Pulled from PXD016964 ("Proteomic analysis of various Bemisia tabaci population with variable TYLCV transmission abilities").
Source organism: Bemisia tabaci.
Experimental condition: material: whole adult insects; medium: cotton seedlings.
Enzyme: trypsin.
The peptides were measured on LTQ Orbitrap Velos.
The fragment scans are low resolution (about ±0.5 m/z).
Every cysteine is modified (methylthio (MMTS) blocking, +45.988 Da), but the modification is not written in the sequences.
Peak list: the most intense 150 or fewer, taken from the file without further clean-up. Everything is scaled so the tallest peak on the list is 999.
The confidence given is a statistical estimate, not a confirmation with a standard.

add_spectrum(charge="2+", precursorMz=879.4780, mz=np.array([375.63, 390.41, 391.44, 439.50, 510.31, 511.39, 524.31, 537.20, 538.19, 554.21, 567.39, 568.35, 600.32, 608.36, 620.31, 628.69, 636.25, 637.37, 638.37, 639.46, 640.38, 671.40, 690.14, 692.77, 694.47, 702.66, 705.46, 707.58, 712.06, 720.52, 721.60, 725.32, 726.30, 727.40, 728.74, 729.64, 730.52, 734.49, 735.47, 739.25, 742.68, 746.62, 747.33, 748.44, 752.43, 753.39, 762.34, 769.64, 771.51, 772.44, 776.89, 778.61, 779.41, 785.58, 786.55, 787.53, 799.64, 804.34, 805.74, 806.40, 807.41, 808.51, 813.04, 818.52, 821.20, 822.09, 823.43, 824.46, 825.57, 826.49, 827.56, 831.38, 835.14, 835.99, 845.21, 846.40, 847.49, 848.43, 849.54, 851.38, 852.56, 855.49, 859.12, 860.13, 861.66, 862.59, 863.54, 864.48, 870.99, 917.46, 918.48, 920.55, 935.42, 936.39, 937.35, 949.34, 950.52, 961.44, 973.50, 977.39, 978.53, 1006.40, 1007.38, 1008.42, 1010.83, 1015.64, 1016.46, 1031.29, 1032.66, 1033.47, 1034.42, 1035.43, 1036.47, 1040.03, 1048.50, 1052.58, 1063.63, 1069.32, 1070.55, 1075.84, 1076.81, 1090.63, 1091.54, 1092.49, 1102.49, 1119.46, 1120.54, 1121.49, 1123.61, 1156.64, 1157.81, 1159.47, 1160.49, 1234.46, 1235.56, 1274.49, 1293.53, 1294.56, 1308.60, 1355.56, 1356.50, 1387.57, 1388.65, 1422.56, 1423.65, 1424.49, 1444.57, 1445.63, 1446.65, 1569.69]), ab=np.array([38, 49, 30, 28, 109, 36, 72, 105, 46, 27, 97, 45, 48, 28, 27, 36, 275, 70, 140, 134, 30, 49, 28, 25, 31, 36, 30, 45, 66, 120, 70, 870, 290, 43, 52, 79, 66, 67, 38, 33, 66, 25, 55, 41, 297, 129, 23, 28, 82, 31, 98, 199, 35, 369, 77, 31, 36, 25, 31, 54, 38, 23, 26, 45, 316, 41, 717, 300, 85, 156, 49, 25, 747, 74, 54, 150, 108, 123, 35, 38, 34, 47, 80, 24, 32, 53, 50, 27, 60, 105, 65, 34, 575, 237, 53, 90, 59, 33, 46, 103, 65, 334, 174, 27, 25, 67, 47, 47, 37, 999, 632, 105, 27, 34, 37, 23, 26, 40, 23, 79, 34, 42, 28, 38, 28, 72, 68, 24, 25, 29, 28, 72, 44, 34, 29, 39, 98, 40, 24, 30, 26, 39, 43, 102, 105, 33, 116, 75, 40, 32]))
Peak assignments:
* 725.32 = y6
* 935.42 = y8 +PI
* 1006.40 = y9 +A
* 1444.57 = y13
* 524.31 = b5
* 752.43 = b7 +DL
* 823.43 = b8 +A
* 920.55 = b9 +P
* 1033.47 = b10 +I
* 1293.53 = b12 +PY
* 1422.56 = b13 +E
* 1569.69 = b14 +F
* 785.58 = b14++
* 835.14 = b15++ +V
* 917.46 = y8-H2O
* 806.40 = b8-NH3
* 1015.64 = b10-H2O
* 726.30 = y6 M+1
* 753.39 = b7 M+1
* 824.46 = b8 M+1
* 918.48 = y8-H2O M+1
* 936.39 = y8 M+1
* 1007.38 = y9 M+1
* 1034.42 = b10 M+1
* 1294.56 = b12 M+1
* 1423.65 = b13 M+1
* 1445.63 = y13 M+1
Possible peptides:
#1 GQKPIDLAPIPYEFVA, probability 0.99
Formula: C84H128N18O23 | Protein match: Large ribosomal subunit protein eL21 (BEMITA_LOCUS7873, A0A9P0AAD5) | Taxon: Bemisia tabaci | Observed mass: 1756.941 Da | Residues whose order the peaks leave open: G1-K3, P4-I5, D6-L7, P11-Y12